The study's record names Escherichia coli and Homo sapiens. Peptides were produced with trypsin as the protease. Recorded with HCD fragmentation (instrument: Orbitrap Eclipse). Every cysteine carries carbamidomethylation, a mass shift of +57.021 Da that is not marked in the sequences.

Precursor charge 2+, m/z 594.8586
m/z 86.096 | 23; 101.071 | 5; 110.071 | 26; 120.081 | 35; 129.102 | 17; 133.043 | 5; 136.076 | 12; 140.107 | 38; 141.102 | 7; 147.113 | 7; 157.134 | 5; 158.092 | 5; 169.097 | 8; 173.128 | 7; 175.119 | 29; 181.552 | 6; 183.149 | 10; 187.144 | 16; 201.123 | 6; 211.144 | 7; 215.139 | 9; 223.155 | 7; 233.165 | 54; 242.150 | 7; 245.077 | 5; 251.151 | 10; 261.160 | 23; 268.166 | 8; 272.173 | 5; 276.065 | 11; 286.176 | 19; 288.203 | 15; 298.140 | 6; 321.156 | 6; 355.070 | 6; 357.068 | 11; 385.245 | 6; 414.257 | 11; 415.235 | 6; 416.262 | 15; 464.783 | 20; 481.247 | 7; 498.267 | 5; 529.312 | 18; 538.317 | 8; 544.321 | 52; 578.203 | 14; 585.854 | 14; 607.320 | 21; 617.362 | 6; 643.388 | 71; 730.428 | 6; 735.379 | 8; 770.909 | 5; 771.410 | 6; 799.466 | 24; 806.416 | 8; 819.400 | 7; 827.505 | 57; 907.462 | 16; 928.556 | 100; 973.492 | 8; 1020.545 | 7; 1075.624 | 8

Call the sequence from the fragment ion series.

Charge 2+ and m/z 594.8586 put the neutral mass of the precursor at 1187.703 Da.

Stepping through the y ions from the C-terminus, beginning from water plus a proton (19.018):
y1 175.119: +156.101 = R
y2 288.203: +113.084 = L/I
y3 416.262: +128.059 = Q
y4 544.321: +128.059 = Q
y5 643.388: +99.067 = V
y? 827.505: +184.117 = a gap that could be A + L/I
y? 928.556: +101.051 = T
y? 1075.624: +147.068 = F
Whole peptide (MH+) minus the last y ion: 113.09 = L/I

That gives LFT(184.117 Da)VQQLR; these steps do not settle the rest. Each L may be isoleucine.

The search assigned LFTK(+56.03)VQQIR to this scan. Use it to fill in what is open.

184.117: K(+56.03), 184.121 by calculation
The whole peptide comes to 1187.703 Da, against 1187.703 measured.

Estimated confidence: 0.90
Fragment ions: y1 +R (175.12) | y2 +I (288.20) | y3 +Q (416.26) | y4 +Q (544.32) | y5 +V (643.39) | y6 +K(+56.03) (827.51) | y6++ (414.26) | y7 +T (928.56) | y7++ (464.78) | y8 +F (1075.62) | y8++ (538.32) | b2 +LF (261.16) | y1-NH3 (158.09) | a2 (233.17) | prec-H2O++ (585.85) | QI internal (242.15) | TK(+56.03)-H2O internal (268.17) | TK(+56.03) internal (286.18) | TK(+56.03)V internal (385.25) | Imm-L/I (86.10) | Imm-Q (101.07) | Imm-F (120.08)